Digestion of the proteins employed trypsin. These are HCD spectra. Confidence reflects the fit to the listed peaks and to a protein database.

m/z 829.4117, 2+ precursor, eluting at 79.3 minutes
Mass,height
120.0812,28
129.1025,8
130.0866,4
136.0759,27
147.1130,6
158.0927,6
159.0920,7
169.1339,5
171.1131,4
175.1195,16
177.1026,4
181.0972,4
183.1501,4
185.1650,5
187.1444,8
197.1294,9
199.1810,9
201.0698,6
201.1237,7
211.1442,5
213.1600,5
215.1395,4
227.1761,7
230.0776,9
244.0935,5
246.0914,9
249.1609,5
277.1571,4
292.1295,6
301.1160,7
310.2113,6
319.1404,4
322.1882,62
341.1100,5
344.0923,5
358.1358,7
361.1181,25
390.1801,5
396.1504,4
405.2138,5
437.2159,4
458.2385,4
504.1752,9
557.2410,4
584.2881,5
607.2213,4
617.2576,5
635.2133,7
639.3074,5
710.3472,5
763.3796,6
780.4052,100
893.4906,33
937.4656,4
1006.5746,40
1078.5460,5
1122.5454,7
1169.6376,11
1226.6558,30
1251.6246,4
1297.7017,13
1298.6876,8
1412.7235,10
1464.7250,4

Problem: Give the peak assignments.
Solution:
120.0812	imm F
136.0759	imm Y
158.0927	y1-NH3
169.1339	int(PV-CO)
175.1195	y1
183.1501	int(IP-CO)
197.1294	int(PV)
199.1810	int(LI-CO)
211.1442	int(IP)
227.1761	int(LI)
230.0776	int(ND)
244.0935	int(DAG)
246.0914	b2
249.1609	int(YL-CO)
277.1571	int(YL)
292.1295	int(AGY)
301.1160	int(NDA)
310.2113	int(IPV)
322.1882	y2
344.0923	b3-NH3
358.1358	int(NDAG)
361.1181	b3
405.2138	int(AGYL)
437.2159	y3
584.2881	y4
635.2133	b6-NH3
763.3796	y6-NH3
780.4052	y6
893.4906	y7
1006.5746	y8
1169.6376	y9
1226.6558	y10
1297.7017	y11
1412.7235	y12

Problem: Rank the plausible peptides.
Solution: MNDAGYLIPVFDFR (99%)

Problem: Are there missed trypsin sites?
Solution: Count: 0.

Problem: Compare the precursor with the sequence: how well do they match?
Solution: +7.1 ppm, based on a calculated m/z of 829.4058.